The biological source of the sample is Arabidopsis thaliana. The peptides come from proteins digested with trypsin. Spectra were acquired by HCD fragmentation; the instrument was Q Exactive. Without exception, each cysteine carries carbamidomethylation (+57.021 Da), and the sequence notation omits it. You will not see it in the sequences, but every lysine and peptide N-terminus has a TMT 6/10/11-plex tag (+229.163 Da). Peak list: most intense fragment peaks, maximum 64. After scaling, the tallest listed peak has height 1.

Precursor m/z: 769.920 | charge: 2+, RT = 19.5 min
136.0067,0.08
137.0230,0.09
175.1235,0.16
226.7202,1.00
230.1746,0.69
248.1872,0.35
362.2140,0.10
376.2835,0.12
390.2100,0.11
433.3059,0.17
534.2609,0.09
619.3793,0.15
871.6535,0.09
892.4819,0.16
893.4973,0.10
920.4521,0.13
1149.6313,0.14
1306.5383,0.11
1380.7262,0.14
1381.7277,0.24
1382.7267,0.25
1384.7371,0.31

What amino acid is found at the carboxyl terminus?
K, that is, lysine.

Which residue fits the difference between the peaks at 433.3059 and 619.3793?
For a gap of 186.0734, the match is tryptophan (W), with residue mass 186.0793.

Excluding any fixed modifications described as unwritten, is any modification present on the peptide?
No reportable modification.

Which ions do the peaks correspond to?
ion	m/z
cleaved tag	230.17
a1	362.21
y1	376.28
b1	390.21
y2	433.31
b3	534.26
y3	619.38
y6	892.48
y6+i	893.50
b7	920.45
y9	1149.63

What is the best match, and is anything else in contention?
  CSGLGSEWGK - confident

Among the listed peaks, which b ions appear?
b1, b3 and b7.